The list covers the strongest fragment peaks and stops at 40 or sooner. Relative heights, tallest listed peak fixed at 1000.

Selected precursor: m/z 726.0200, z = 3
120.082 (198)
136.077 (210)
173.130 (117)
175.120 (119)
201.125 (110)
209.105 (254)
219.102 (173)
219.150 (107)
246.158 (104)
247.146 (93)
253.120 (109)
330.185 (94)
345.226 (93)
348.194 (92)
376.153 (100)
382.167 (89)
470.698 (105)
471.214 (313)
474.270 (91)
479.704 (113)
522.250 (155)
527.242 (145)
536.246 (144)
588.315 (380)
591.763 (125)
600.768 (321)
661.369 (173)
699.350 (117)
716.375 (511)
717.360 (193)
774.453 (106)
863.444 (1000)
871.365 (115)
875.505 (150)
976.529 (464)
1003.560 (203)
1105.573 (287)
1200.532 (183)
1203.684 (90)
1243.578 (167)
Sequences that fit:
1. HMKEDTESLEIFQNEVAR, probability 0.99
Molecular formula: C92H146N26O33S; Cleavages seen: 11 of 17; Protein match: Endoplasmic reticulum resident protein 44 (ERP44, Q9BS26); Position in protein: 268-285; Taxon: Homo sapiens; Measured neutral mass: 2175.038 Da
Annotation: 863.44 y7, 716.38 y6, 976.53 y8, 588.32 y5, 600.77 b10(2+), 1105.57 y9, 120.08 F immonium, 1200.53 b10, 527.24 b9-H2O(2+), 536.25 b9(2+), 591.76 b10-H2O(2+), 175.12 y1, 699.35 y6-NH3, 173.13 internal-SL-CO, 871.37 b7, 479.70 b8(2+), 201.13 internal-SL, 470.70 b8-H2O(2+), 246.16 y2, 345.23 y3, 474.27 y4

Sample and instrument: Sample source (organism): Homo sapiens. Ion dissociation was performed by HCD.